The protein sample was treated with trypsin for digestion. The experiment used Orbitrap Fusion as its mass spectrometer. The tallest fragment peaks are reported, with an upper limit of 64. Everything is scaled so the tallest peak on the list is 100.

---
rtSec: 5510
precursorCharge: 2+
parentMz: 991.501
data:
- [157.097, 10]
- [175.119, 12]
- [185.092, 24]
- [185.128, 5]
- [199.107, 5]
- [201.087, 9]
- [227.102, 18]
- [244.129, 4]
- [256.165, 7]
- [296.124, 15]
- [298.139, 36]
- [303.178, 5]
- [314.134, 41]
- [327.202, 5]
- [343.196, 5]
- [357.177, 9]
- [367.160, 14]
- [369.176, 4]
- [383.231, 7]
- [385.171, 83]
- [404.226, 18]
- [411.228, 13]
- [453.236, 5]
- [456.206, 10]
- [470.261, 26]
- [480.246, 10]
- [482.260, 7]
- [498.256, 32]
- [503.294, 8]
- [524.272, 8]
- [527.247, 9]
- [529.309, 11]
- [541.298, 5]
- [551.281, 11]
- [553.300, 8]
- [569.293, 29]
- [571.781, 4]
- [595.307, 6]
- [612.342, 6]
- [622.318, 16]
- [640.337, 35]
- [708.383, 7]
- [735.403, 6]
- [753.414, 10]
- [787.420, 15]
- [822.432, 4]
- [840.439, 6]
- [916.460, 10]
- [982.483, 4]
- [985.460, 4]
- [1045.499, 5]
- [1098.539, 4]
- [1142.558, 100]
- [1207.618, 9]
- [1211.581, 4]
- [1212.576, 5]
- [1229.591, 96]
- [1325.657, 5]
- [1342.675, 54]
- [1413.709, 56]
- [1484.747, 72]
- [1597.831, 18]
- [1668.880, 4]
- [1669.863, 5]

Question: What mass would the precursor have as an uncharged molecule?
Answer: With 1.00728 as the proton mass, (m/z − 1.00728) × 2 = 1980.987 Da.

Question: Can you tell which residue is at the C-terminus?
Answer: R = arginine.

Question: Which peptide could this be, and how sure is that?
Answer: SPEAIAALSPEEFHVTQR
Confidence: firm
Also possible: nothing close

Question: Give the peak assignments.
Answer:
- y1, 175.119
- y2, 303.178
- y3, 404.226
- y4, 503.294
- y6, 787.420
- y7, 916.460
- y8, 1045.499
- y9, 1142.558
- y9^2+, 571.781
- y10, 1229.591
- y12, 1413.709
- y13, 1484.747
- y14, 1597.831
- y15, 1668.880
- b2, 185.092
- b3, 314.134
- b4, 385.171
- b5, 498.256
- b6, 569.293
- b8, 753.414
- b9, 840.439
- y10-18, 1211.581
- y11-17, 1325.657
- b3-18, 296.124
- b4-18, 367.160
- b5-18, 480.246
- b6-18, 551.281
- b7-18, 622.318
- b8-18, 735.403
- b9-18, 822.432
- a2, 157.097
- a4, 357.177
- a5, 470.261
- a6, 541.298
- int. AI, 185.128
- int. PE-28, 199.107
- int. EA, 201.087
- int. PE, 227.102
- int. AIA, 256.165
- int. PEA, 298.139
- int. AIAA, 327.202
- int. AALS, 343.196
- int. PEAIA, 482.260
- int. PEAIAA, 553.300
- y10-18 M+1, 1212.576

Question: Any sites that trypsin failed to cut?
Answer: It has none.

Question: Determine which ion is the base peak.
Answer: The peak at m/z 1142.558 comes from y9, that is, the last 9 residues (PEEFHVTQR), charge 1+.

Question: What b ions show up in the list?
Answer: b2, b3, b4, b5, b6, b8 and b9.

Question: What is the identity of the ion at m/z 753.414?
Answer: Assignment for m/z 753.414: b8, i.e. the first 8 residues (SPEAIAAL), charge 1+.